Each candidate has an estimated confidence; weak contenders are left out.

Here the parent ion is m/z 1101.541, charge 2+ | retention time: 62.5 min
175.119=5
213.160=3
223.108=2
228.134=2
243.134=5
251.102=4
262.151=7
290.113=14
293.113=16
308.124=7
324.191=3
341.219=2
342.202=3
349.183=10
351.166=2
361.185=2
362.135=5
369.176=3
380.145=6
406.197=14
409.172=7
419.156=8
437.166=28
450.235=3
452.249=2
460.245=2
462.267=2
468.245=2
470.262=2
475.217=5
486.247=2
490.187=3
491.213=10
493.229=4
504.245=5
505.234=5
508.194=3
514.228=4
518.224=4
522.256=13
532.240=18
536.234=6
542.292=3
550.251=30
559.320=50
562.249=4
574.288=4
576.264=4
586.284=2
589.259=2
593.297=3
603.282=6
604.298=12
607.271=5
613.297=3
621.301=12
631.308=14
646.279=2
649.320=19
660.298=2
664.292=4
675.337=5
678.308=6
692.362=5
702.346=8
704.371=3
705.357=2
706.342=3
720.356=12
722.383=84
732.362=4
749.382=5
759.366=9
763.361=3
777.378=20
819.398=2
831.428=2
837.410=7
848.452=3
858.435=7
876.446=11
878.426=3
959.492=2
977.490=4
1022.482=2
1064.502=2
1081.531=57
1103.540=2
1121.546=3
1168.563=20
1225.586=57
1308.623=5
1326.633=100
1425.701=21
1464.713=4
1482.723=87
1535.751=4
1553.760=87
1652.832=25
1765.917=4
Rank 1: GSYELVAGVTGSPFDYPLSSR
Estimated confidence: 99%
Mods: none
Intensity explained: 86%
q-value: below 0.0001
From protein: 4-hydroxyphenylacetate 3-monooxygenase, oxygenase component (hpaB, A0A6L9JNE8)
Species: Photorhabdus laumondii
Observed mass: 2201.067 Da
Labelled peaks:
175.119 y1
262.151 y2
349.183 y3
462.267 y4
559.320 y5
722.383 y6
837.410 y7
1081.531 y9
1168.563 y10
1225.586 y11
613.297 y11++
1326.633 y12
1425.701 y13
1482.723 y14
1553.760 y15
1652.832 y16
1765.917 y17
308.124 b3
437.166 b4
550.251 b5
649.320 b6
720.356 b7
777.378 b8
876.446 b9
977.490 b10
1121.546 b12
542.292 y5-NH3
704.371 y6-H2O
705.357 y6-NH3
819.398 y7-H2O
1064.502 y9-NH3
1308.623 y12-H2O
1464.713 y14-H2O
1535.751 y15-H2O
290.113 b3-H2O
419.156 b4-H2O
532.240 b5-H2O
631.308 b6-H2O
702.346 b7-H2O
759.366 b8-H2O
858.435 b9-H2O
959.492 b10-H2O
1103.540 b12-H2O
409.172 a4
522.256 a5
692.362 a7
749.382 a8
848.452 a9
213.160 int(LV)
223.108 int(SY-CO)
228.134 int(VAG)
243.134 int(EL)
251.102 int(SY)
293.113 int(YE)
324.191 int(ELV-H2O)
341.219 int(LVAG)
342.202 int(ELV)
362.135 int(SYE-H2O)
380.145 int(SYE)
406.197 int(YEL)
493.229 int(SYEL)

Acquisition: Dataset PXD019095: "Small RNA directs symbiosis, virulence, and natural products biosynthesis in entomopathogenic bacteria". The sample derives from Photorhabdus laumondii. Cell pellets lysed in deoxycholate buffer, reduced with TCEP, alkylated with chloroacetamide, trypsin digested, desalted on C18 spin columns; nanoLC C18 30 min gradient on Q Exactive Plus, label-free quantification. The digesting enzyme was trypsin.